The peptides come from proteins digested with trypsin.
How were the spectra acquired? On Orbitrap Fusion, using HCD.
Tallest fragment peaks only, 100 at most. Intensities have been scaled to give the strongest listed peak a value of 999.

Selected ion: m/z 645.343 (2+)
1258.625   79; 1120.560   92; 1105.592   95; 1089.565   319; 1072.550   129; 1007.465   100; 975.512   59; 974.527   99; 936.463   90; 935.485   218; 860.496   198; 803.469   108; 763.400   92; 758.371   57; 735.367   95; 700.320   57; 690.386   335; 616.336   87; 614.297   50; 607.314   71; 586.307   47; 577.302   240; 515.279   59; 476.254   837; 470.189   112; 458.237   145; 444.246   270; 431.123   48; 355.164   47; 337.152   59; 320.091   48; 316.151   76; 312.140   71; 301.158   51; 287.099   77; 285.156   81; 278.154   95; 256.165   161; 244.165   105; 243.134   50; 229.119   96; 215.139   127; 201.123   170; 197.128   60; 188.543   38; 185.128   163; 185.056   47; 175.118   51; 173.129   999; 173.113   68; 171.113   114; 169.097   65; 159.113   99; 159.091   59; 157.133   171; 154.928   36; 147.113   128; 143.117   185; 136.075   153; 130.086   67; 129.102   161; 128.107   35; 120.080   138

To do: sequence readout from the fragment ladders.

The 2+ precursor ion, m/z 645.343, has neutral mass 1288.671 Da.

Series: y; read from: C-terminus; start: water plus a proton (19.018):
y1 147.113: +128.095 = K
y2 278.154: +131.041 = M
y4 476.254: +198.100 = possibly P + T (order not shown)
y5 577.302: +101.048 = T
y6 690.386: +113.084 = L/I
y7 803.469: +113.083 = L/I
y8 860.496: +57.027 = G
y9 974.527: +114.031 = N
y10 1089.565: +115.038 = D
Between the last y ion and the whole peptide (MH+): 200.11 = possibly L/I + S, or T + V (order not shown)

b ions read from the N-terminal end; the starting point is a proton (1.007):
b2 201.123: +200.116 = possibly L/I + S, or T + V (order not shown)
b3 316.151: +115.028 = D

Putting the steps together: {200.116}DNGLLT{198.100}MK. This is not a full sequence. Read L as L or I.

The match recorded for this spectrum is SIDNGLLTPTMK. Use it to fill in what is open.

SI weighs 200.116, for the gap of 200.116.
PT weighs 198.100, for the gap of 198.100.
Its calculated mass is 1288.670 Da, and the precursor gives 1288.671.

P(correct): 99%
Ions assigned:
y1-H2O: 129.10
y1-NH3: 130.09
internal GL-CO: 143.12
y1: 147.11
internal GL: 171.11
a2: 173.13
internal LT-H2O: 197.13
b2: 201.12
internal LT: 215.14
internal ID: 229.12
y2: 278.15
internal NGL: 285.16
internal DNG: 287.10
b3: 316.15
b5-NH3: 470.19
y4: 476.25
y5: 577.30
y6: 690.39
y7: 803.47
y8: 860.50
y9: 974.53
y10: 1089.57